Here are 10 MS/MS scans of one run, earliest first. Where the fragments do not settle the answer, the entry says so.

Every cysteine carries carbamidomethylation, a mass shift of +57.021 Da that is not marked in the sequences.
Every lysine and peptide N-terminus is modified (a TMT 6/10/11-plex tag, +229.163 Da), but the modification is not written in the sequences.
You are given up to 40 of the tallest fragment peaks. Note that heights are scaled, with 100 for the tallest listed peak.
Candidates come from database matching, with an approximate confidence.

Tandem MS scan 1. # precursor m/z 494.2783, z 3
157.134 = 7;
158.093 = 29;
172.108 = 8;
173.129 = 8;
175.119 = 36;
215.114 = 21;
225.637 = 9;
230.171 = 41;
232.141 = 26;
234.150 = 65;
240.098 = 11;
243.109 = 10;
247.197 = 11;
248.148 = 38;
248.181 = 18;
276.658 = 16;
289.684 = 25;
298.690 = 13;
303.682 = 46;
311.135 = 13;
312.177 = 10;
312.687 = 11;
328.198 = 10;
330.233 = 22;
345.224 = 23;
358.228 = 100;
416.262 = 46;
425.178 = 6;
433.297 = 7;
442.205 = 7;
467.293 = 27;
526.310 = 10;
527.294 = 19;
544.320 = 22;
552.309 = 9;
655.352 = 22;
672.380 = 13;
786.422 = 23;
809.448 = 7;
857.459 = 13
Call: QH[+15.9949]LANQQALGR (toss-up, 55%)
Fragment assignments: [(158.093, "y1-NH3"), (175.119, "y1"), (215.114, "y2-NH3"), (230.171, "whole tag"), (232.141, "y2"), (243.109, "NQ internal"), (303.682, "b3-H2O^2"), (312.687, "b3^2"), (328.198, "y3-NH3"), (330.233, "a1"), (345.224, "y3"), (358.228, "b1"), (416.262, "y4"), (442.205, "ANQQ internal"), (527.294, "y5-NH3"), (544.320, "y5"), (655.352, "y6-NH3"), (672.380, "y6"), (786.422, "y7"), (809.448, "b5"), (857.459, "y8")]

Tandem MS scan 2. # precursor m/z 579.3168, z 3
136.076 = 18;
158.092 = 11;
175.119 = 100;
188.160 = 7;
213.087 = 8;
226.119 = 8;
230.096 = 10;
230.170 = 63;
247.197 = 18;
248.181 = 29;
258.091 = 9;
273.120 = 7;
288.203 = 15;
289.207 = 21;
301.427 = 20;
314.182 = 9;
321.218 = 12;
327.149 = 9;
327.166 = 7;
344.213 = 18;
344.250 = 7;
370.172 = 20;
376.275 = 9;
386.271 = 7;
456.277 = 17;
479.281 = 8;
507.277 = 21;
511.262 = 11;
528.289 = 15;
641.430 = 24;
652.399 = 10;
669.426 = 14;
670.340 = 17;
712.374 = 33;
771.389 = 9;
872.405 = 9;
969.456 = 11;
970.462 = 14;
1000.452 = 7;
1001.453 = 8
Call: RSPVPPCPSPQQR as its M+1 isotope (near certain, 99%)
Fragment assignments: [(158.092, "y1-NH3"), (175.119, "y1"), (230.170, "whole tag"), (386.271, "b1"), (456.277, "b2-NH3"), (511.262, "y4-NH3"), (528.289, "y4"), (641.430, "a4"), (652.399, "b4-NH3"), (669.426, "b4"), (712.374, "y6"), (872.405, "y7"), (969.456, "y8"), (970.462, "y8 isotope")]

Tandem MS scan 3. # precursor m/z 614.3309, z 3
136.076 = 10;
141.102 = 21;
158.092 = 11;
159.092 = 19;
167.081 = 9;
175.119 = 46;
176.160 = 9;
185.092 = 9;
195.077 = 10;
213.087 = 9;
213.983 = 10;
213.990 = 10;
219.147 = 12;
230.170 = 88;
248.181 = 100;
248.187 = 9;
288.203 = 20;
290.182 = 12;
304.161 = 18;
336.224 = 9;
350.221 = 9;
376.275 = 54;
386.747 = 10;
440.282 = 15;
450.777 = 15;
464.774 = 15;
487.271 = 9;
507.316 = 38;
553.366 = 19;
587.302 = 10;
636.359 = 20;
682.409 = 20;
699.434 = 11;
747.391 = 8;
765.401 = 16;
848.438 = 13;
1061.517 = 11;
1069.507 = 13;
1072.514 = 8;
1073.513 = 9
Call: RALETQM[+15.9949]EEMK as its M+1 isotope (near certain, 99%)
Fragment assignments: [(230.170, "whole tag"), (350.221, "b4^2"), (376.275, "y1"), (440.282, "b2-NH3"), (464.774, "b6^2"), (507.316, "y2"), (553.366, "b3-NH3"), (636.359, "y3"), (682.409, "b4-NH3"), (699.434, "b4"), (747.391, "y4-H2O"), (765.401, "y4"), (848.438, "y5-CH4SO")]

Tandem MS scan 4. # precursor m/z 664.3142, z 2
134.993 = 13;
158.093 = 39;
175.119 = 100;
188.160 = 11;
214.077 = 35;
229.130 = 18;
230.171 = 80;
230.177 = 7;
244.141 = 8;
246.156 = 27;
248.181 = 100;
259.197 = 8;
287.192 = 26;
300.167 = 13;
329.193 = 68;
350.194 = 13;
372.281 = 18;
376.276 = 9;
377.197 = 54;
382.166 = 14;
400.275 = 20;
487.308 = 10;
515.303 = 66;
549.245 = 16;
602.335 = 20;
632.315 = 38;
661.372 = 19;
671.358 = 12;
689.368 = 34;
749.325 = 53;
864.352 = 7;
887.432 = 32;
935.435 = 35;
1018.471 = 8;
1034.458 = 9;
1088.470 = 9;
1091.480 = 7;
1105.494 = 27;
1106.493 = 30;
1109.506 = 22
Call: GLN[+0.9840]SSM[+15.9949]DMAR (toss-up, 60%) / GLN[+0.9840]SSMDM[+15.9949]AR (toss-up, 40%)
Fragment assignments (first sequence): [(158.093, "y1-NH3"), (175.119, "y1"), (229.130, "y2-NH3"), (230.171, "whole tag"), (246.156, "y2"), (259.197, "a1"), (287.192, "b1"), (372.281, "a2"), (377.197, "y3"), (400.275, "b2"), (487.308, "a3"), (515.303, "b3"), (602.335, "b4"), (632.315, "p-CH4SO^2"), (661.372, "a5"), (671.358, "b5-H2O"), (689.368, "b5"), (749.325, "y7-CH4SO"), (864.352, "y8-CH4SO"), (887.432, "b7-CH4SO"), (1018.471, "b8-CH4SO")]

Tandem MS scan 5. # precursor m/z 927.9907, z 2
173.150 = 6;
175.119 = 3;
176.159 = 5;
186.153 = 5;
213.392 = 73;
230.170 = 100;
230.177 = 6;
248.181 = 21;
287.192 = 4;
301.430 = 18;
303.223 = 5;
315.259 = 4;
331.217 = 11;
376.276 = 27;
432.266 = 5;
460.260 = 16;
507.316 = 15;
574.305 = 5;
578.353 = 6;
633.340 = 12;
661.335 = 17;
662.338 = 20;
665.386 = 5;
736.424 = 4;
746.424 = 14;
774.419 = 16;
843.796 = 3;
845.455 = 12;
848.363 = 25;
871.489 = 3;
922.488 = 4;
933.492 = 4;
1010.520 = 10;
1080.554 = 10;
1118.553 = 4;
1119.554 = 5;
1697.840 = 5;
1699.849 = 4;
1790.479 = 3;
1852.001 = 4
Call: TENSLASGEASAMK as its M+1 isotope (near certain, 99%)
Fragment assignments: [(230.170, "whole tag"), (303.223, "a1"), (331.217, "b1"), (376.276, "y1"), (432.266, "a2"), (460.260, "b2"), (507.316, "y2"), (574.305, "b3"), (578.353, "y3"), (633.340, "a4"), (661.335, "b4"), (662.338, "b4 isotope"), (665.386, "y4"), (736.424, "y5"), (746.424, "a5"), (774.419, "b5"), (845.455, "b6"), (922.488, "y7"), (1080.554, "y9"), (1118.553, "b9"), (1119.554, "b9 isotope")]

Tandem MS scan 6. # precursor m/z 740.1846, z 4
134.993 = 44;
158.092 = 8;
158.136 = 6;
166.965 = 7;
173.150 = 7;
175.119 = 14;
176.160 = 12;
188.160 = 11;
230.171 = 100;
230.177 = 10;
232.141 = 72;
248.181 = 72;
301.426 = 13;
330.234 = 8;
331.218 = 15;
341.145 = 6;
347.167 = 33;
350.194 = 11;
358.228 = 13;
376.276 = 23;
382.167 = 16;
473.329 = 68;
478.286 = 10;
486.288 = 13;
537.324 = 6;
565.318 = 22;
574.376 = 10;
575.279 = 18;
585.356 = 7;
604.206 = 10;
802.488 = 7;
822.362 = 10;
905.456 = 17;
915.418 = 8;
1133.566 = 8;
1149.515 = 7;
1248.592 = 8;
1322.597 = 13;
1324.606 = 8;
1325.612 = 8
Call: QQVAEAEKKEEPVEVTPK as its M+2 isotope (very likely, 90%)
Fragment assignments: [(230.171, "whole tag"), (330.234, "a1"), (358.228, "b1"), (376.276, "y1"), (473.329, "y2"), (486.288, "b2"), (574.376, "y3"), (585.356, "b3"), (802.488, "y5")]

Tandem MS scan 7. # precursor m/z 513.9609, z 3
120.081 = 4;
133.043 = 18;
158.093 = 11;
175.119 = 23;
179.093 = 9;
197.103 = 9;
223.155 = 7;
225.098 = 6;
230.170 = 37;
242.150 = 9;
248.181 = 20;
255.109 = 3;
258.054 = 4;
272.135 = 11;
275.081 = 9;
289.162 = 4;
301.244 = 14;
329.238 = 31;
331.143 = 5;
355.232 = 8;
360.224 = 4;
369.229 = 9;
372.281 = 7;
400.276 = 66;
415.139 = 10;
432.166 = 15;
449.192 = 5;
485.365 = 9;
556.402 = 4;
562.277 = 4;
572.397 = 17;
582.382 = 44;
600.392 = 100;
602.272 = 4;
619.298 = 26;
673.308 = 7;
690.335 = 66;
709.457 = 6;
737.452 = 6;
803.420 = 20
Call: VALSHIAGLCNR (near certain, 99%)
Fragment assignments: [(133.043, "imm(C(cam))"), (158.093, "y1-NH3"), (175.119, "y1"), (225.098, "y3^2"), (230.170, "whole tag"), (242.150, "IAG internal"), (272.135, "y2-NH3"), (275.081, "CN internal"), (289.162, "y2"), (301.244, "a1"), (329.238, "b1"), (331.143, "GLC internal"), (355.232, "IAGL internal"), (360.224, "b5-H2O^2"), (369.229, "b5^2"), (372.281, "a2"), (400.276, "b2"), (432.166, "y3-NH3"), (449.192, "y3"), (485.365, "a3"), (562.277, "y4"), (572.397, "a4"), (582.382, "b4-H2O"), (600.392, "b4"), (602.272, "y5-NH3"), (619.298, "y5"), (673.308, "y6-NH3"), (690.335, "y6"), (709.457, "a5"), (737.452, "b5"), (803.420, "y7")]

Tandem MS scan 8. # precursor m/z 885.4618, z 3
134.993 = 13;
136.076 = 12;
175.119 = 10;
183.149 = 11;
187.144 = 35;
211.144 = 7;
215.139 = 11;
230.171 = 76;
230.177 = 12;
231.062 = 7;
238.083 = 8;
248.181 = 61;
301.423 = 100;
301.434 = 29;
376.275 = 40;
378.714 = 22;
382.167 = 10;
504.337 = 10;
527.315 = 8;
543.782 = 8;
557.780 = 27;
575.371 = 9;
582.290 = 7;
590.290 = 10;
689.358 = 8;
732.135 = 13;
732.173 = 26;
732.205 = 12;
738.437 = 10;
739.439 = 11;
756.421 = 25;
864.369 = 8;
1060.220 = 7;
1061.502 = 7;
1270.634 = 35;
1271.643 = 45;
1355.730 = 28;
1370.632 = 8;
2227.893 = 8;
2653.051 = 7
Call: RASPDTPCVGLPLENQVEQASR as its M+1 isotope (toss-up, 60%) / RASPDTPCVGLPLEN[+0.9840]QVEQASR (long shot, 20%) / RASPDTPCVGLPLENQ[+0.9840]VEQASR (long shot, 10%)
Fragment assignments (first sequence): [(175.119, "y1"), (230.171, "whole tag"), (378.714, "b5^2"), (527.315, "b3-NH3"), (557.780, "b8^2"), (590.290, "y5"), (689.358, "y6"), (756.421, "b5"), (1270.634, "b10"), (1271.643, "b10 isotope")]

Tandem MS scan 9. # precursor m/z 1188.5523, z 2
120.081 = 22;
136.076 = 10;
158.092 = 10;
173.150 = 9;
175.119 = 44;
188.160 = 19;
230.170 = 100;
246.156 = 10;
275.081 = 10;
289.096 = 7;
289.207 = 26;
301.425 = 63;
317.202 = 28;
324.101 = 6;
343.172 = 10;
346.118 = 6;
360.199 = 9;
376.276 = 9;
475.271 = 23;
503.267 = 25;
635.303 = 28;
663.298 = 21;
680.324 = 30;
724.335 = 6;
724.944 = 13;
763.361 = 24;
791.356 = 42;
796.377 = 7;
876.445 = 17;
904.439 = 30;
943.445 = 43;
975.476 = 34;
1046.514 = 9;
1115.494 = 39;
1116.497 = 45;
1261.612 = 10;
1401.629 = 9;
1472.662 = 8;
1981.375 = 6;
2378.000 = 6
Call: SGECQLAAVDGDFLYCNAR as its M+1 isotope (near certain, 99%)
Fragment assignments: [(120.081, "imm(F)"), (136.076, "imm(Y)"), (158.092, "y1-NH3"), (175.119, "y1"), (230.170, "whole tag"), (246.156, "y2"), (275.081, "CN internal"), (289.096, "CQ internal"), (289.207, "a1"), (317.202, "b1"), (324.101, "YC internal"), (343.172, "y3-NH3"), (346.118, "CNA internal"), (360.199, "y3"), (475.271, "a3"), (503.267, "b3"), (635.303, "a4"), (663.298, "b4"), (763.361, "a5"), (791.356, "b5"), (796.377, "y6"), (876.445, "a6"), (904.439, "b6"), (943.445, "y7"), (975.476, "b7"), (1046.514, "b8"), (1115.494, "y9"), (1116.497, "y9 isotope")]

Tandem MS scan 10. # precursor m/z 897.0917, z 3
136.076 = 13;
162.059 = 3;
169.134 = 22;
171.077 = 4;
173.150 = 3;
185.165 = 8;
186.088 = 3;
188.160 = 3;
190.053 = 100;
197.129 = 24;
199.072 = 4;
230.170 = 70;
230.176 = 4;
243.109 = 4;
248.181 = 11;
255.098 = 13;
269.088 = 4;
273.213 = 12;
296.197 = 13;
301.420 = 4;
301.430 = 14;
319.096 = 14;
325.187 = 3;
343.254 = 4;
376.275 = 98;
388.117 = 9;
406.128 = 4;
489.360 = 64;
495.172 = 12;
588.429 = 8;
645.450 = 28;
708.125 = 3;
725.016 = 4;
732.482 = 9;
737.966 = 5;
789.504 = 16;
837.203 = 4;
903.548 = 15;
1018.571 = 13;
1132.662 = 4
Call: M[+15.9949]CDEDETTALVCDNGSGLVK as its M+1 isotope (likely, 70%) / M[+15.9949]CDDEETTALVCDNGSGLVK as its M+1 isotope (long shot, 20%)
Fragment assignments (first sequence): [(230.170, "whole tag"), (376.275, "y1"), (588.429, "y3"), (645.450, "y4"), (732.482, "y5"), (789.504, "y6"), (903.548, "y7"), (1018.571, "y8")]

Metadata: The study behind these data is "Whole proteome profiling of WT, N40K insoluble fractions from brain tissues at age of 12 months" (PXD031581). The sample was sourced from Mus musculus. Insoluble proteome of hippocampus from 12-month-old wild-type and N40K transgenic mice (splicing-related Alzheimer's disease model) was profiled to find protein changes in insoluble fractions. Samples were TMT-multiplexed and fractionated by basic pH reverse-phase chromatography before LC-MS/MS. Experimental condition: run type: fraction series; material: hippocampus; time: 12 months of age; extract: RIPA-insoluble fraction (8 M urea, 2% SDS); tmt mix: wild type and N40K transgenic; fraction: 33. The digesting enzyme was trypsin. Data were collected with HCD fragmentation on Q Exactive HF.